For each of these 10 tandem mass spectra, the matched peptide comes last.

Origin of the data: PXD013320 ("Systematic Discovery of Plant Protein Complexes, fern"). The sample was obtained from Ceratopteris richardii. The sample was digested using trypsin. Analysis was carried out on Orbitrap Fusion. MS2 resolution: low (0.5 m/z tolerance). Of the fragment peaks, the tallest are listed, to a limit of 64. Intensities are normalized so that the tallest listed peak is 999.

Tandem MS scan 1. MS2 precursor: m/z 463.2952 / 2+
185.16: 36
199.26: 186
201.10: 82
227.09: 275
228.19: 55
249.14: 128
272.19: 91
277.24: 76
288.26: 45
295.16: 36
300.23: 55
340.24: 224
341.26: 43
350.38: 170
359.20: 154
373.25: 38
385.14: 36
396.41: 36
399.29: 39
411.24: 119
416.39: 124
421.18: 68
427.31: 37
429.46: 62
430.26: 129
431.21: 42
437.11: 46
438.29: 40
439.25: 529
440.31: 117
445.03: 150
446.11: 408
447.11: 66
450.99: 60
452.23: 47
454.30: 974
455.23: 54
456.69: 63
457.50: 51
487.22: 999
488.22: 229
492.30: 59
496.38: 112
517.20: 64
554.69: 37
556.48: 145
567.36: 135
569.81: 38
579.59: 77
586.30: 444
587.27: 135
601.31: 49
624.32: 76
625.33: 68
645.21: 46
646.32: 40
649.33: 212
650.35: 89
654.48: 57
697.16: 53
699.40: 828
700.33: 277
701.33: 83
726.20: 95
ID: LILVGASPR [high, 99%]
Identified fragments:
199.26,a2
227.09,b2
272.19,y2
340.24,b3
350.38,y7(2+)
359.20,y3
430.26,y4
431.21,y4 isotope
439.25,b4
440.31,b4 isotope
454.30,prec-H2O(2+)
487.22,y5
488.22,y5 isotope
496.38,b5
567.36,b6
586.30,y6
587.27,y6 isotope
654.48,b7
699.40,y7
700.33,y7 isotope

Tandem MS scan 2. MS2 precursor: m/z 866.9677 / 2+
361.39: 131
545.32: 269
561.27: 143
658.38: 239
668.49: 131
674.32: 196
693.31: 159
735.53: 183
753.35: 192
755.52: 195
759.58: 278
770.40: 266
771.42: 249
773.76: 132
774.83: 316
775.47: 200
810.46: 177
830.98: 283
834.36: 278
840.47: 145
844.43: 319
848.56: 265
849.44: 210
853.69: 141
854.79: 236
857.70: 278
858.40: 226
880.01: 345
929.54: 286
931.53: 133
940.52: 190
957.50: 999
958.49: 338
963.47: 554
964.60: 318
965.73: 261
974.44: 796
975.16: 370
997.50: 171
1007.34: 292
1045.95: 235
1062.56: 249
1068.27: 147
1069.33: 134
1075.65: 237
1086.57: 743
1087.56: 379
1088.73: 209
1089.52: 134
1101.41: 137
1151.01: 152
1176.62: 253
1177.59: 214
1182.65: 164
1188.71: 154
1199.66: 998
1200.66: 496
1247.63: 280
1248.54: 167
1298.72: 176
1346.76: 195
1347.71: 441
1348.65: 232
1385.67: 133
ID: LAYSVIEGELLNHFK [high, 99%]
Identified fragments:
545.32,y4
658.38,y5
774.83,y13(2+)
810.46,y14(2+)
940.52,y8-NH3
957.50,y8
958.49,y8 isotope
1075.65,b10
1086.57,y9
1087.56,y9 isotope
1182.65,y10-NH3
1188.71,b11
1199.66,y10
1200.66,y10 isotope
1298.72,y11
1385.67,y12

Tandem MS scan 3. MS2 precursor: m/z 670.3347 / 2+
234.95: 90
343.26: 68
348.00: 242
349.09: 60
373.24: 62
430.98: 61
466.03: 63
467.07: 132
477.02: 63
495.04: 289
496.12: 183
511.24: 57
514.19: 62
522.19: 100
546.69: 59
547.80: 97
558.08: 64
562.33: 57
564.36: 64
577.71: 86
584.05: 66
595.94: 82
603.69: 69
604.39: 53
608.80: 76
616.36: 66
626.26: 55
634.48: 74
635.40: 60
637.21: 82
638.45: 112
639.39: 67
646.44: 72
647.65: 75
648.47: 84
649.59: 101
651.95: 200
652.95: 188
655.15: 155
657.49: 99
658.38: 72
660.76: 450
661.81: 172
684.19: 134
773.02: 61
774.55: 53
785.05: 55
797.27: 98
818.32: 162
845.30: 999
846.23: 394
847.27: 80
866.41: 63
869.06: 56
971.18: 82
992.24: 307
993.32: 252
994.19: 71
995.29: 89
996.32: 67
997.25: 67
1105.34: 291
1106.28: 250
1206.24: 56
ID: SM[+15.9949]LFPLLMEDK [fairly high, 95%]
Identified fragments:
234.95,b2
348.00,b3
467.07,a4
477.02,b4-H2O
495.04,b4
522.19,y4
818.32,b7
845.30,y7
846.23,y7 isotope
992.24,y8
1105.34,y9
1106.28,y9 isotope

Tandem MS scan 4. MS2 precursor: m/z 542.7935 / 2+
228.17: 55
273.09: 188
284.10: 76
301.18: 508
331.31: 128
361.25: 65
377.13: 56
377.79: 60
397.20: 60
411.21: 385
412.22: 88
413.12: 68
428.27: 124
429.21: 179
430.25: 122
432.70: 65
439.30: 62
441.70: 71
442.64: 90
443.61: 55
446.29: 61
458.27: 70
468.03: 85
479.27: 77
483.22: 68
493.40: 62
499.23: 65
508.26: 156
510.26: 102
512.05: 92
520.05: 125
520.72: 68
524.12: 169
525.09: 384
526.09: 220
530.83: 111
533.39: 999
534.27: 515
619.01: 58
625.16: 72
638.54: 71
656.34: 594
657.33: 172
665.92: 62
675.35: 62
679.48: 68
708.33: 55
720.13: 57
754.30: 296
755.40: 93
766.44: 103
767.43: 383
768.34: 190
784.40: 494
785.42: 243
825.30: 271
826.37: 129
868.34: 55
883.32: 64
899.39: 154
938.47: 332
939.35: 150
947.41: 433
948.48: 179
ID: HYQPVEAIK [high, 99%]
Identified fragments:
273.09,a2
301.18,b2
331.31,y3
411.21,b3-H2O
429.21,b3
508.26,b4-H2O
533.39,prec-H2O(2+)
625.16,b5
656.34,y6
657.33,y6 isotope
754.30,b6
755.40,b6 isotope
766.44,y7-H2O
784.40,y7
785.42,y7 isotope
825.30,b7
826.37,b7 isotope
938.47,b8
939.35,b8 isotope
947.41,y8
948.48,y8 isotope

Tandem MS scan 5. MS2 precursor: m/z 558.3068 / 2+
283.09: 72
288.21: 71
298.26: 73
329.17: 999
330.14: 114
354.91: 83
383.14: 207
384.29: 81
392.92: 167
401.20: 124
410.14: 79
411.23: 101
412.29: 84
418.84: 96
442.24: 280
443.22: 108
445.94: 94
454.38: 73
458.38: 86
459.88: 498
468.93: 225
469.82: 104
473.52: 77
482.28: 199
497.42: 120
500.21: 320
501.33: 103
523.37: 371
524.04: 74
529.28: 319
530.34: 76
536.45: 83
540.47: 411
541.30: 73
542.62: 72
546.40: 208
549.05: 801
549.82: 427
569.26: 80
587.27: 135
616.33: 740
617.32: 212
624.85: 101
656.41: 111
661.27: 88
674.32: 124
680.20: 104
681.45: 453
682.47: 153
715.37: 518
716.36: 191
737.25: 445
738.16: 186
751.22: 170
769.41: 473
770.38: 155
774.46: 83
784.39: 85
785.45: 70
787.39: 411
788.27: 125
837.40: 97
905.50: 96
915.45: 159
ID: AESIVSSIPGR [high, 99%]
Identified fragments:
288.21,b3
329.17,y3
383.14,b4-H2O
401.20,b4
442.24,y4
443.22,y4 isotope
458.38,y9(2+)
482.28,b5-H2O
500.21,b5
501.33,b5 isotope
529.28,y5
530.34,y5 isotope
549.05,prec-H2O(2+)
569.26,b6-H2O
587.27,b6
616.33,y6
617.32,y6 isotope
674.32,b7
715.37,y7
716.36,y7 isotope
769.41,b8-H2O
770.38,b8-H2O isotope
787.39,b8
788.27,b8 isotope
915.45,y9

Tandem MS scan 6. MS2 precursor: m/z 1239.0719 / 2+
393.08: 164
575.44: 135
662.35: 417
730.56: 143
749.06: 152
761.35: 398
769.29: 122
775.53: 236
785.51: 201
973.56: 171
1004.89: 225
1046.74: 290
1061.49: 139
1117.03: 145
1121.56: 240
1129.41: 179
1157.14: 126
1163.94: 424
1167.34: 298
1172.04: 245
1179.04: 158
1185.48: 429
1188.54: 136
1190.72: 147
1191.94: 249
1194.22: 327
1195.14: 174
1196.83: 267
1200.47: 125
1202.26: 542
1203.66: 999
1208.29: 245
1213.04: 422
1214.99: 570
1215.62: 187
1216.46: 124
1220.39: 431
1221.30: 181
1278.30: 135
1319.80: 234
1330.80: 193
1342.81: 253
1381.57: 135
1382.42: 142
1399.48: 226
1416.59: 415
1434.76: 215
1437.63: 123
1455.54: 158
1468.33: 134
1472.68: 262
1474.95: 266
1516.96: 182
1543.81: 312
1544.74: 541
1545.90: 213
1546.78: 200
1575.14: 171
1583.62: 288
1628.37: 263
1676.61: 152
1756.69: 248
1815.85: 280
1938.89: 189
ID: EPIAESSAMQDQEGATAVSVEEAK [fairly high, 90%]
Identified fragments:
575.44,y5
662.35,y6
761.35,y7
785.51,b8
1061.49,y11
1117.03,y22-H2O(2+)
1190.72,y12
1399.48,b13-NH3
1416.59,b13
1455.54,b14-H2O
1544.74,b15
1545.90,b15 isotope
1815.85,b18

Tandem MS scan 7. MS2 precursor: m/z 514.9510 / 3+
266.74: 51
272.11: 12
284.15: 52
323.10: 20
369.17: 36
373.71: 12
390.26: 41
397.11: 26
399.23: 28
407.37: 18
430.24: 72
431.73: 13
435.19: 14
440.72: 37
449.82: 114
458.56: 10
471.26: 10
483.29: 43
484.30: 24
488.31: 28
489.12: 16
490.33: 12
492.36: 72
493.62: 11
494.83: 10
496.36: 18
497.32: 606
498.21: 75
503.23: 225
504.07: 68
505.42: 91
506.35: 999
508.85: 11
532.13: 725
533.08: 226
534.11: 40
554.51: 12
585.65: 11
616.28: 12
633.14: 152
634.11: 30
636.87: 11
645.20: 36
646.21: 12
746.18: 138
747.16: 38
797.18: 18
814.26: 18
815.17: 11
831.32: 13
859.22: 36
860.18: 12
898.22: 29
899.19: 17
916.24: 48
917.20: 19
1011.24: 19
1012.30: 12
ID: RPTLGGSQTLPYPR [fairly high, 90%]
Identified fragments:
266.74,y4(2+)
390.26,b8-H2O(2+)
399.23,b8(2+)
440.72,b9-H2O(2+)
449.82,b9(2+)
497.32,b10-H2O(2+)
506.35,b10(2+)
532.13,y4
533.08,y4 isotope
746.18,y6
747.16,y6 isotope
898.22,b9
899.19,b9 isotope

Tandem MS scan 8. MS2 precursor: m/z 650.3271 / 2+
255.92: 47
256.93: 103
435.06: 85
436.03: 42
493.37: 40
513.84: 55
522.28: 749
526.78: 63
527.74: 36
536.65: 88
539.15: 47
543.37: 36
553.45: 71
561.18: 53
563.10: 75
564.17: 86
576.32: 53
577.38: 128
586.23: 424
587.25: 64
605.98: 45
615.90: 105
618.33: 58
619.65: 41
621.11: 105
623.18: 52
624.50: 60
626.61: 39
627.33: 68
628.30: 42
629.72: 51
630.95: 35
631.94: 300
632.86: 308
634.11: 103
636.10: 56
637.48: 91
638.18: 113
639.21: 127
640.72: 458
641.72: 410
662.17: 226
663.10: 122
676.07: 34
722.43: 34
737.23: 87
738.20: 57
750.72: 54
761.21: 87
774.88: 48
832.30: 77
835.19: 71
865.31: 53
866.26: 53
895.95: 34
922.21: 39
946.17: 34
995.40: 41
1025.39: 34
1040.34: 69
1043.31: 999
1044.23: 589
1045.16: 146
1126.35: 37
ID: GAQPNAVVQEMR [high, 99%]
Identified fragments:
256.93,b3
435.06,y3
522.28,y9(2+)
539.15,b6
563.10,y4
577.38,y10-H2O(2+)
586.23,y10(2+)
621.11,b7-NH3
638.18,b7
662.17,y5
663.10,y5 isotope
737.23,b8
761.21,y6
832.30,y7
865.31,b9
1025.39,y9-H2O
1043.31,y9
1044.23,y9 isotope

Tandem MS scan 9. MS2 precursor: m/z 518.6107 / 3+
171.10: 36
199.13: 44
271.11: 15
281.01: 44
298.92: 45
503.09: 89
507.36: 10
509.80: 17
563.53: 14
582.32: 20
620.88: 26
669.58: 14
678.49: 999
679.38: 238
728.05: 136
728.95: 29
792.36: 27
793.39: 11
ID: VVDDSTIEIGGHAIK [fairly high, 90%]
Identified fragments:
171.10,a2
199.13,b2
582.32,y6
620.88,y12(2+)
678.49,y13(2+)
728.05,y14(2+)

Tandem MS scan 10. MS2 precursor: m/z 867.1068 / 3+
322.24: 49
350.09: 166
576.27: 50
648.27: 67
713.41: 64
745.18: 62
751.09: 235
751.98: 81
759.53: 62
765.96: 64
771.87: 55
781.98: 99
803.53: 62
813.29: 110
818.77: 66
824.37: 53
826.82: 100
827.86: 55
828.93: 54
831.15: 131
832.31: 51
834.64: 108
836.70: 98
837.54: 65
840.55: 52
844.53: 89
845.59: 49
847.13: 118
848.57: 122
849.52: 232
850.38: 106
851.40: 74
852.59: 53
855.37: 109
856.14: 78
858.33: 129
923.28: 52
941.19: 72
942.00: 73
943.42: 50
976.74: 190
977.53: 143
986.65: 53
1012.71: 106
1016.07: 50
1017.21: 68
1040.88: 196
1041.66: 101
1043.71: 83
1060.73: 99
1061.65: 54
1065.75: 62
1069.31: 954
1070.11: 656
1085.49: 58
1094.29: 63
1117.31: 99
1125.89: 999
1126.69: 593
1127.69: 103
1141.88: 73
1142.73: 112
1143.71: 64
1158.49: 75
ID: YWIGGAANDATHTVVFSQLHINGK [high, 99%]
Identified fragments:
322.24,a2
350.09,b2
648.27,b6
751.09,y22(3+)
781.98,y14-H2O(2+)
826.82,y15(2+)
941.19,y17(2+)
976.74,y18(2+)
1040.88,y20(2+)
1043.71,y9
1069.31,y21(2+)
1125.89,y22(2+)
1142.73,y10
1143.71,y10 isotope